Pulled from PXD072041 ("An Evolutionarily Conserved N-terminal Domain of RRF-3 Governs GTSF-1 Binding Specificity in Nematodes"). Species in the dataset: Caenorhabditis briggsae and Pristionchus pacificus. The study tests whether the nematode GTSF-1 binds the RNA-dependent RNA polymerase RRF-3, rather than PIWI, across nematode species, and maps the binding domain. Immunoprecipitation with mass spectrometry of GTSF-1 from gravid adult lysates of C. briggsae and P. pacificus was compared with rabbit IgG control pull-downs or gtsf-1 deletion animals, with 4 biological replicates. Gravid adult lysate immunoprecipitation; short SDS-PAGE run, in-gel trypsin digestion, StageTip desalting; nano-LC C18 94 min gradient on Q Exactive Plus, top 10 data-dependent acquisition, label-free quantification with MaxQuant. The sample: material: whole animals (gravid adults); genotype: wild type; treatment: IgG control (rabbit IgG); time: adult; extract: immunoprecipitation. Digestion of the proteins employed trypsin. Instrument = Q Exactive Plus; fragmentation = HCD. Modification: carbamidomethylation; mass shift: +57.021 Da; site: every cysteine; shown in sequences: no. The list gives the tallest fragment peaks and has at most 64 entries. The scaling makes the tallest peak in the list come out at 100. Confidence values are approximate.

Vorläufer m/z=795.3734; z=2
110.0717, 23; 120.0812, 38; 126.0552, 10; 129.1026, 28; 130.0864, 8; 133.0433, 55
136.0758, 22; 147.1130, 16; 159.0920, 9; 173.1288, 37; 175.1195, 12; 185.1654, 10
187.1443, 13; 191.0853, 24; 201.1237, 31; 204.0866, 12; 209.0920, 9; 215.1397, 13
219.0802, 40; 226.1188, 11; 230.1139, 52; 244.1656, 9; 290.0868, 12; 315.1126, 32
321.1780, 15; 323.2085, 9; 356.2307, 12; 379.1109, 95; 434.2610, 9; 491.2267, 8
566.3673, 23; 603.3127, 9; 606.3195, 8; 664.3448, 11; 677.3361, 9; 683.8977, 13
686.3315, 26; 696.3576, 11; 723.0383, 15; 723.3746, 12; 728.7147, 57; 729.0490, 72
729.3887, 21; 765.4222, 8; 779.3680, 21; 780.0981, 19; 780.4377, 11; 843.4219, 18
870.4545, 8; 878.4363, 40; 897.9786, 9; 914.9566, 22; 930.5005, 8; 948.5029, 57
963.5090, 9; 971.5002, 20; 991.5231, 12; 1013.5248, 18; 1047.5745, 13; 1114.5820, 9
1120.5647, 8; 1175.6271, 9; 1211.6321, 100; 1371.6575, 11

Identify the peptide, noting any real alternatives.
M[Oxidation]ACPTGLFFDISSK (99%)

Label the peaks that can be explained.
y11 = 1211.63 | b3 = 379.11 | immonium C(cam) = 133.04 | b2 = 219.08 | immonium F = 120.08 | b3-CH4SO = 315.11 | y1-H2O = 129.10 | y12++ = 686.33 | a2 = 191.09 | y9 = 1013.52 | y7 = 843.42 | y1 = 147.11 | y3 = 321.18 | y6 = 696.36 | y12 = 1371.66 | y12-H2O++ = 677.34 | y4 = 434.26 | y10 = 1114.58 | y1-NH3 = 130.09 | y11++ = 606.32

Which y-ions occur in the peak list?
y1, y3, y4, y6, y7, y9, y10, y11 and y12.

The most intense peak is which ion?
mz=1211.6321; ion=y11; description=the last 11 residues (PTGLFFDISSK), charge 1+

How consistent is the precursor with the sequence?
Against the calculated m/z of 795.3706, the error is +3.6 ppm.